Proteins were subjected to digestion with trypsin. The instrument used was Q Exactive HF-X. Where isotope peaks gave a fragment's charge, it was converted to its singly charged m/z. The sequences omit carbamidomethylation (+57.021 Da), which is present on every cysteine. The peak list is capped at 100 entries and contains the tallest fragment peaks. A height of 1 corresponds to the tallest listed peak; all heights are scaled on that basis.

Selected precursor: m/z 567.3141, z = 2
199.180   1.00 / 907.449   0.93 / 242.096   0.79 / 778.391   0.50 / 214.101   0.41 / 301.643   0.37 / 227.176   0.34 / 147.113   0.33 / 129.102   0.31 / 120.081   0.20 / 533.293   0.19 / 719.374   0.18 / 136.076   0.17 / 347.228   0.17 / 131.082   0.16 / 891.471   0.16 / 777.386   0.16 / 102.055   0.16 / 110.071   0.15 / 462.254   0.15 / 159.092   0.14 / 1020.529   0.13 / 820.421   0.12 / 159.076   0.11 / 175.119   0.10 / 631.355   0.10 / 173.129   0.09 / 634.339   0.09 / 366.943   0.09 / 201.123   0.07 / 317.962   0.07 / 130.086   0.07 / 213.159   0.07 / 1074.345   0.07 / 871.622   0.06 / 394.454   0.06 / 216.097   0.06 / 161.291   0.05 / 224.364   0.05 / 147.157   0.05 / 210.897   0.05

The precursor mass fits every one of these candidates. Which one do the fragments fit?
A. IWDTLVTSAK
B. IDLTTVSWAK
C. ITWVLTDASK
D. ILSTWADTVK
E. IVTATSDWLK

It's D: ILSTWADTVK. Matched ions (b and y): 2 for A, 2 for B, 3 for C, 9 for D and 4 for E.

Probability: 99%
Assigned peaks: y1-H2O (129.102), y1-NH3 (130.086), y1 (147.113), Imm-W (159.092), int(LS-CO) (173.129), a2 (199.180), int(LS) (201.123), b2 (227.176), y3 (347.228), y4 (462.254), y5 (533.293), y6 (719.374), y7 (820.421), y8 (907.449), y9 (1020.529)